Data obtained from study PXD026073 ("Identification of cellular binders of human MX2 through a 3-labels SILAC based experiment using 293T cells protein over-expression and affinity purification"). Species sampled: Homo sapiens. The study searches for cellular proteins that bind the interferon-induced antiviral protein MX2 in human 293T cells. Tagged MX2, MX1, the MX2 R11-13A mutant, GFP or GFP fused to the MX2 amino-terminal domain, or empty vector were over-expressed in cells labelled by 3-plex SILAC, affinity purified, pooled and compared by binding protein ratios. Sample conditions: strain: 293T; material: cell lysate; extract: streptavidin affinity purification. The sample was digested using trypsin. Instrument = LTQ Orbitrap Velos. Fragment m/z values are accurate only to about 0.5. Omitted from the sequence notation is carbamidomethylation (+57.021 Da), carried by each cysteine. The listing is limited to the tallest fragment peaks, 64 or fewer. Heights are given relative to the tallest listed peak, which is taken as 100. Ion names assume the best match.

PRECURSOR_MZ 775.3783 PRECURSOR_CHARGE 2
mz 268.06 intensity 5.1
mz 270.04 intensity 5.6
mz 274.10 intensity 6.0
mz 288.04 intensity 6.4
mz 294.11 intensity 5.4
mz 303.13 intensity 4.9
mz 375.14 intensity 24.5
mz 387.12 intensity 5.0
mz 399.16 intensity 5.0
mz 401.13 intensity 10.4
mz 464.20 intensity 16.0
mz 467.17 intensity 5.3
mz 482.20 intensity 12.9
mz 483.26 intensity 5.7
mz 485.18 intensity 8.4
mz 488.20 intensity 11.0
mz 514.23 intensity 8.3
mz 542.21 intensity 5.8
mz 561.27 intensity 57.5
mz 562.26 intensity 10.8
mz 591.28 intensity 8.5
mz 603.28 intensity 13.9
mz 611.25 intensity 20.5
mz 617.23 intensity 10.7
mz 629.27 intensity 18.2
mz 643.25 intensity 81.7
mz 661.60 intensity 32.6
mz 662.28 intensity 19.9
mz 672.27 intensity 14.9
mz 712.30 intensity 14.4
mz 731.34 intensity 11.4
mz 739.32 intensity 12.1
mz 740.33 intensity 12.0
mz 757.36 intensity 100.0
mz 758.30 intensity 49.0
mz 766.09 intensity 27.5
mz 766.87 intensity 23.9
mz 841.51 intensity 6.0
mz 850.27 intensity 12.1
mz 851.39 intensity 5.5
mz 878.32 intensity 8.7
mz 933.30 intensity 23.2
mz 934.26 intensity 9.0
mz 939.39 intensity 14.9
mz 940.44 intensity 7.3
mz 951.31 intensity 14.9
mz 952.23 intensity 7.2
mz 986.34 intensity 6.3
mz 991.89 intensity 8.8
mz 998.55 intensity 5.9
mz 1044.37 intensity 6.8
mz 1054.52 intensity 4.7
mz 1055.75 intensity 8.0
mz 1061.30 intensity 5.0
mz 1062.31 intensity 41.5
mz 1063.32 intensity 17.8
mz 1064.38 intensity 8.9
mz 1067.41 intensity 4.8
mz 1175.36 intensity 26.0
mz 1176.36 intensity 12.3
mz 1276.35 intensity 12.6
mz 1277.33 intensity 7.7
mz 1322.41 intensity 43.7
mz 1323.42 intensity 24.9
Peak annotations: b3 (375.14) | y7++ (387.12) | y3 (399.16) | y8++ (467.17) | b4 (488.20) | y4 (514.23) | b5 (617.23) | y11++ (661.60) | y6 (672.27) | precursor-H2O++ (766.09) | a7 (850.27) | b7 (878.32) | y8 (933.30) | y8 iso1 (934.26) | y9-H2O (1044.37) | y9 (1062.31) | y9 iso1 (1063.32) | y10 (1175.36) | y10 iso1 (1176.36) | y11 (1322.41) | y11 iso1 (1323.42)
Sequences that fit: {"NIFIECTGTDFTK(+4)": "99%"}
PTMs: a SILAC label on K13
Molecular formula: C68H100[2H]4N16O23S
Calculated monoisotopic mass: 1548.7432 Da
Mass error: -0.7 ppm
Cleavages seen: 8 of 12
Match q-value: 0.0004
Protein's organism: Homo sapiens
Residues the ladder does not order: N1-I2, G8-T9, F11-K13